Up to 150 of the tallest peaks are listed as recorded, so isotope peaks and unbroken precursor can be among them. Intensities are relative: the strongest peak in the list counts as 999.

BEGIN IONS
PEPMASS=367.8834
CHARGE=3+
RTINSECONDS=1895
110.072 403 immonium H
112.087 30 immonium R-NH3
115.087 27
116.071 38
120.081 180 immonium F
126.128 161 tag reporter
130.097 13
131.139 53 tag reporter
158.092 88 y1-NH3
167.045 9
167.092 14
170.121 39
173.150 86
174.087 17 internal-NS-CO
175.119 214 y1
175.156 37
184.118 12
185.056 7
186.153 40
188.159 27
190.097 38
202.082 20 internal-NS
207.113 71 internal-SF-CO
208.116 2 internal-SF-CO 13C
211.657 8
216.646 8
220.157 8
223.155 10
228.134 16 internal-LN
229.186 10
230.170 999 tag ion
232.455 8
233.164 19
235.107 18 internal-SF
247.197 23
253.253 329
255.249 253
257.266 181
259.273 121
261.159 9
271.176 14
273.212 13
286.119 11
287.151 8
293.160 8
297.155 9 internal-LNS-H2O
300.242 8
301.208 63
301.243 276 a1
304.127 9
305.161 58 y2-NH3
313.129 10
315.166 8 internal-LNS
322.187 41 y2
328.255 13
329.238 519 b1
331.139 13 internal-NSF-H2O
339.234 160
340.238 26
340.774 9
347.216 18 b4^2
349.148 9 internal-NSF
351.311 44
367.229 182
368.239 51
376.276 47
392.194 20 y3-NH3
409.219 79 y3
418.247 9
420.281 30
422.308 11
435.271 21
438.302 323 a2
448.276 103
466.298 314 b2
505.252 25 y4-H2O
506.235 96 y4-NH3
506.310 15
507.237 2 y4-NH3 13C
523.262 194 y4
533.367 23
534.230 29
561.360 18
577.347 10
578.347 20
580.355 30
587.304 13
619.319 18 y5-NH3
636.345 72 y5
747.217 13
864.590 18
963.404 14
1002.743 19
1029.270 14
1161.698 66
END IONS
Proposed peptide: [+229.1629]-VHLNSFR, probability 99%
PTMs: a TMT 6/10/11-plex tag on the N-terminus
Elemental formula: C47[13C]4H81N14[15N]O12
Theoretical neutral mass: 1100.6294 Da
Mass error: -0.9 ppm
Explained intensity: 63%
Bond coverage: 6 of 6
Measured neutral mass: 1100.628 Da
Residues whose order the peaks leave open: none

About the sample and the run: The sample derives from Lathyrus oleraceus subsp. oleraceus. Sample conditions: material: seed protein isolate. Digested with trypsin. Acquired on Q Exactive.